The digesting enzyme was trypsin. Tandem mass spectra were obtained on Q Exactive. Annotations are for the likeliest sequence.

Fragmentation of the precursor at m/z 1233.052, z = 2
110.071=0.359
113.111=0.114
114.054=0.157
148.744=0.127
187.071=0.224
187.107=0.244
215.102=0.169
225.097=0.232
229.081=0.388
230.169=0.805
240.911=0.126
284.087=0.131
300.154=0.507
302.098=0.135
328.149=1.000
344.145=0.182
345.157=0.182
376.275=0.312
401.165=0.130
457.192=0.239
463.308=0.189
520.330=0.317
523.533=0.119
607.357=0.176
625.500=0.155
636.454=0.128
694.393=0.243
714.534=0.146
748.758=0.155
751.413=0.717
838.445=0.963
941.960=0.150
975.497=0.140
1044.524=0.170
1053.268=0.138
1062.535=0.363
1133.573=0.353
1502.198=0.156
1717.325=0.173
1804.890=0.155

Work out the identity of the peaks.
376.275: y1, 463.308: y2, 520.330: y3, 607.357: y4, 694.393: y5, 751.413: y6, 838.445: y7, 975.497: y8, 1062.535: y9, 1133.573: y10, 114.054: b1, 229.081: b2, 328.149: b3, 457.192: b4, 1044.524: y9-18, 300.154: a3, 187.071: int. GE, 187.107: int. DV-28, 215.102: int. DV, 225.097: int. SH, 284.087: int. EDG-18, 302.098: int. EDG, 344.145: int. DVE, 345.157: int. C(+57.02)AL, 401.165: int. VEDG, 110.071: imm. H, 230.169: cleaved tag

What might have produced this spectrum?
1) (+42.01)-ADVEDGEETC(+57.02)ALASHSGSSGSK(+229.16) [almost certain, 99%]

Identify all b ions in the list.
b1, b2, b3 and b4.

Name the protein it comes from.
RING-box protein 2 (RNF7, Q9UBF6), residues 2 to 23.

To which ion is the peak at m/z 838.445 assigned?
At m/z 838.445 the ion is y7, which denotes the last 7 residues (SGSSGSK), charge 1+.